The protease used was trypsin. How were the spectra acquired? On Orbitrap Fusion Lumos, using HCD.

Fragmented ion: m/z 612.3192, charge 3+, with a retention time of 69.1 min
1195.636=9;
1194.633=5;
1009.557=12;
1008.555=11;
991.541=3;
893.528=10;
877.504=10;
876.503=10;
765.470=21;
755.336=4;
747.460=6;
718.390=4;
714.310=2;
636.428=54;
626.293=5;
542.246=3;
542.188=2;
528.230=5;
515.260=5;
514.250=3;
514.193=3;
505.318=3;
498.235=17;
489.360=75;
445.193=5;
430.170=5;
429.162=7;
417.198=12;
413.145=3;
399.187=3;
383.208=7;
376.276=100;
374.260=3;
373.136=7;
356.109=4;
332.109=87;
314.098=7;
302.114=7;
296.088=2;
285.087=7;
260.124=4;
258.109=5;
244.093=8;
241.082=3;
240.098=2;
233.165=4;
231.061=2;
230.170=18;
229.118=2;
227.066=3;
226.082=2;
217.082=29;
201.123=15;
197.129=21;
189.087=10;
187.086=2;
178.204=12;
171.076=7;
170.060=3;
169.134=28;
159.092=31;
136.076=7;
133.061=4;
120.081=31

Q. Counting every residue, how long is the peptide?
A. A total of 13 residues.

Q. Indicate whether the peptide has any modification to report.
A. Affirmative: a TMT 6/10/11-plex tag on K13.

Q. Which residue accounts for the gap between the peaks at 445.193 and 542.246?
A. Gap: 97.053 | Match: proline (P) | Residue mass: 97.053

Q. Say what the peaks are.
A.
376.276,y1
489.360,y2
636.428,y3
765.470,y4
893.528,y5
1008.555,y6
1194.633,y7
217.082,b2
332.109,b3
445.193,b4
542.246,b5
747.460,y4-H2O
876.503,y5-NH3
314.098,b3-H2O
189.087,a2
417.198,a4
514.250,a5
169.134,int. PV-CO
197.129,int. PV
201.123,int. DI-CO
229.118,int. DI
231.061,int. DD
240.098,int. QE-H2O
244.093,int. DQ
258.109,int. QE
302.114,int. WD
373.136,int. DQE
383.208,int. PVW
430.170,int. WDQ
498.235,int. PVWD
626.293,int. PVWDQ
755.336,int. PVWDQE
120.081,imm(F)
159.092,imm(W)
230.170,intact tag
877.504,y5-NH3 isotope
1009.557,y6 isotope

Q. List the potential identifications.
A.
- TDDIPVWDQEFLK(tmt), probability 99%